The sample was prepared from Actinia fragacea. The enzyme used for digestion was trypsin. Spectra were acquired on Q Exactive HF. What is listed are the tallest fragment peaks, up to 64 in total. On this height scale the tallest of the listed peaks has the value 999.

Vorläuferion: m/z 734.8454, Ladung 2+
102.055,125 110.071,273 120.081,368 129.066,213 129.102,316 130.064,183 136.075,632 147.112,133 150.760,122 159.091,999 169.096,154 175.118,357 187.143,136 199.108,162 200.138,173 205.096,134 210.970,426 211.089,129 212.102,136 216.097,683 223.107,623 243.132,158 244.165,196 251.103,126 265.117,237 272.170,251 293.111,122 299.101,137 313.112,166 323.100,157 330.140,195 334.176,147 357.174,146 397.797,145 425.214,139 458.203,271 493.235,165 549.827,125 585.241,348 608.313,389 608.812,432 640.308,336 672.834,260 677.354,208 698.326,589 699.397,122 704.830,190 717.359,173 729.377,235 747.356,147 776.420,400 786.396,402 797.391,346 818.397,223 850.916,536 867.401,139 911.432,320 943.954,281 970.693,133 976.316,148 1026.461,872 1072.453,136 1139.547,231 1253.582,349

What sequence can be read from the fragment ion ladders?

The precursor at m/z 734.8454, charge 2+, has a neutral mass of 1467.676 Da.

y ladder, starting at 19.018 for water plus a proton, read from the C-terminus:
y1 175.118: +156.100 = R
y3 425.214: +250.096 = tentatively S + Y, order unknown
y4 585.241: +160.027 = C(+57.02)
y5 698.326: +113.085 = L/I
y6 797.391: +99.065 = V
y7 911.432: +114.041 = N
y8 1026.461: +115.029 = D
y9 1139.547: +113.086 = L/I
y10 1253.582: +114.035 = N
Going from the last y ion to the whole peptide (MH+): 215.10 = tentatively N + T, or Q + S, order unknown

The b-ion series, read from the N-terminus, with a start of 1.007 (one proton):
b2 216.097: +215.090 = tentatively N + T, or Q + S, order unknown
b3 330.140: +114.043 = N

Together the steps give [gap 215.090]NLDNVLC[Carbamidomethyl][gap 250.096]R, with each open stretch written as its mass. Mass does not tell L from I, so L stands for either.

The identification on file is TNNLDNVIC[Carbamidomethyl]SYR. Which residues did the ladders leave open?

TN weighs 215.091, for the gap of 215.090.
SY weighs 250.095, for the gap of 250.096.
Its calculated mass is 1467.678 Da, and the precursor gives 1467.676.

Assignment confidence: 0.99
Assignments: 136.075 = imm(Y); 175.118 = y1; 216.097 = b2; 313.112 = b3-NH3; 330.140 = b3; 425.214 = y3; 585.241 = y4; 698.326 = y5; 797.391 = y6; 911.432 = y7; 1026.461 = y8; 1139.547 = y9; 1253.582 = y10